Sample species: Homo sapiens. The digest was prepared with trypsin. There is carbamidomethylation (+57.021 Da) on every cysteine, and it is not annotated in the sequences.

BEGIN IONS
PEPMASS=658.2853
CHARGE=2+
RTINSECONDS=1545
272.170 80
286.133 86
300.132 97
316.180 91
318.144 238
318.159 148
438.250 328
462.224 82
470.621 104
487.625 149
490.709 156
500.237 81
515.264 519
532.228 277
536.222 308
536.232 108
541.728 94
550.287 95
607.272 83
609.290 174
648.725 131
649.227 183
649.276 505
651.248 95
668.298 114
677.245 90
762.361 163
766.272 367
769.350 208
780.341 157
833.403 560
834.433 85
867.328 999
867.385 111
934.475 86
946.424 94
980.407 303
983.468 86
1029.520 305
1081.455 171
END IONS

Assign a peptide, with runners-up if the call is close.
FSTLTDDPS(ph)PR - high, 99%

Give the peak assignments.
y2+ +PR = 272.170; y4+ +PS(ph) = 536.222; y5+ +D = 651.248; y6+ +D = 766.272; y7+ +T = 867.328; y8+ +L = 980.407; y8++ = 490.709; y9+ +T = 1081.455; b5+ = 550.287; b7+ +DD = 780.341; y4-H3PO4+ = 438.250; y6-H3PO4+ = 668.298; y7-H3PO4+ = 769.350; y9-H3PO4+ = 983.468; y9-H2O++ = 532.228; b3-H2O+ = 318.144; b9-H3PO4+ = 946.424; precursor-H3PO4++ = 609.290; precursor-H2O++ = 649.276

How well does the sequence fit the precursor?
Taking 658.2819 as the calculated m/z, the error equals +5.1 ppm.

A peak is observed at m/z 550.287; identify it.
For m/z 550.287, the assignment is b5+: the first 5 residues (FSTLT), charge 1+.